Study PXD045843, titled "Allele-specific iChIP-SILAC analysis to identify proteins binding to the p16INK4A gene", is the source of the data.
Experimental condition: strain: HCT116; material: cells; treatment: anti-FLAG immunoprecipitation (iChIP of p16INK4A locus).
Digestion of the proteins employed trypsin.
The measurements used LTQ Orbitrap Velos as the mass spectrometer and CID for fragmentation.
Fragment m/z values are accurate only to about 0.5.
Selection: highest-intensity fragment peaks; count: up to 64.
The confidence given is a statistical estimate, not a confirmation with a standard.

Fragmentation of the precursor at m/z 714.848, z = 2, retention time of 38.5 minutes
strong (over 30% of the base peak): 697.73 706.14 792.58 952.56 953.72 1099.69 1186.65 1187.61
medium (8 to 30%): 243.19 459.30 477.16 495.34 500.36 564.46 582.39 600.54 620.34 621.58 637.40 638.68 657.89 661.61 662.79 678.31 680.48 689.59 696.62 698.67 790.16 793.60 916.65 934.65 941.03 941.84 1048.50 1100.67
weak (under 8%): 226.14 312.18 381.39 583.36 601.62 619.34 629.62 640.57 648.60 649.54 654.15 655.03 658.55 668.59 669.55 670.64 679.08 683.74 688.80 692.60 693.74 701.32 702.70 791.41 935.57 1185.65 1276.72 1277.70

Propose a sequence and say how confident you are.
NQSFC(+57.02)PTVNLDK(+6.02) (99%)

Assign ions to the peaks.
381.39 y3, 495.34 y4, 792.58 y7, 952.56 y8, 1099.69 y9, 1186.65 y10, 657.89 y11++, 243.19 b2, 637.40 b5, 1048.50 b9, 1276.72 b11, 226.14 b2-NH3, 312.18 b3-H2O, 459.30 b4-H2O, 619.34 b5-H2O, 620.34 b5-NH3, 477.16 b4 or y8++, 934.65 y8-H2O or b8, 706.14 precursor-H2O++, 793.60 y7 iso1, 953.72 y8 iso1, 1100.67 y9 iso1, 1187.61 y10 iso1, 1277.70 b11 iso1

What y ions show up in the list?
y3, y4, y7, y8, y9, y10 and y11.

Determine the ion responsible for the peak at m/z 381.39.
The peak at m/z 381.39 is assigned to y3, which represents the last 3 residues (LDK), charge 1+.

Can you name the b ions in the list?
b2, b5, b9 and b11.

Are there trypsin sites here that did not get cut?
The peptide contains none.